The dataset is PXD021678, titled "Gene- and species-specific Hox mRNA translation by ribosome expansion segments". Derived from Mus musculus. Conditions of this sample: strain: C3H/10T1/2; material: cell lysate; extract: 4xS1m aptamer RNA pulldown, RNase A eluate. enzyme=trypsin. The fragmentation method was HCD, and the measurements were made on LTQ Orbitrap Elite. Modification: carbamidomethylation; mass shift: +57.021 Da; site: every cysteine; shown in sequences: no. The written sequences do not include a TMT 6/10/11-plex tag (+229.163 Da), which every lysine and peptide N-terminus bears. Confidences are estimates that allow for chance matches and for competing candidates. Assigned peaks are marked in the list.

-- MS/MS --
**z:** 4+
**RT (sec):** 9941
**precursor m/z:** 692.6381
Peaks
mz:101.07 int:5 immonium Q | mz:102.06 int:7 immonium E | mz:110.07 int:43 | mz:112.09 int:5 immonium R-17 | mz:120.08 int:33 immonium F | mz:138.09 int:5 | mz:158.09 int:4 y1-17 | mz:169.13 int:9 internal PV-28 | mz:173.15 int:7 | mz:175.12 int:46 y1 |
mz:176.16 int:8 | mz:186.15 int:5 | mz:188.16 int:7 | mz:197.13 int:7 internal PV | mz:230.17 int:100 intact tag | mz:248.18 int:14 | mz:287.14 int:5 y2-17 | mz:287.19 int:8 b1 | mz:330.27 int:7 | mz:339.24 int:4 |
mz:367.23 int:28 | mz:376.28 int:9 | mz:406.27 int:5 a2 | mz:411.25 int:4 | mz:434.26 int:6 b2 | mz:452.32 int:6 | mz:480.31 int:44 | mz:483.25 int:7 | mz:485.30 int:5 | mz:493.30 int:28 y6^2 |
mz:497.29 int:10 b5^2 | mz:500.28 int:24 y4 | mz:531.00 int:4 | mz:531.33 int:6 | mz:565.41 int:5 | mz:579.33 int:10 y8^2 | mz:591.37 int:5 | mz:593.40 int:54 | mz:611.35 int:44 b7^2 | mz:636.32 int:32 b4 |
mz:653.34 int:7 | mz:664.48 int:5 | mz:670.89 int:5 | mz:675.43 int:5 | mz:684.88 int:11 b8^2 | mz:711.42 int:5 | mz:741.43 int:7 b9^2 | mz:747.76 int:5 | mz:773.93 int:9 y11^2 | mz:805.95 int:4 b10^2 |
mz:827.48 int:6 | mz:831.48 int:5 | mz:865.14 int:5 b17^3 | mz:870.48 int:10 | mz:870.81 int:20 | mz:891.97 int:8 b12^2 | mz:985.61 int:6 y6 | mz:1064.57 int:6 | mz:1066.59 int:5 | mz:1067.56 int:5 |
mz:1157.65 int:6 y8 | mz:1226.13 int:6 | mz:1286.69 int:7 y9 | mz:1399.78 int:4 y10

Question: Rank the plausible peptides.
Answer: GFSDKLDFLEGDQKPVER [secure, 99%]

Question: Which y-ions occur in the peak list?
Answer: y1, y4, y6, y8, y9, y10 and y11.

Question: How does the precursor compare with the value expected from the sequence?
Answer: Computed m/z 692.6363, giving +2.6 ppm error.

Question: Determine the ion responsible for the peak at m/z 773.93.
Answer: It is y11^2 at m/z 773.93: the last 11 residues (FLEGDQKPVER), charge 2+.

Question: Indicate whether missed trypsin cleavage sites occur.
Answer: 1 skipped, after K5.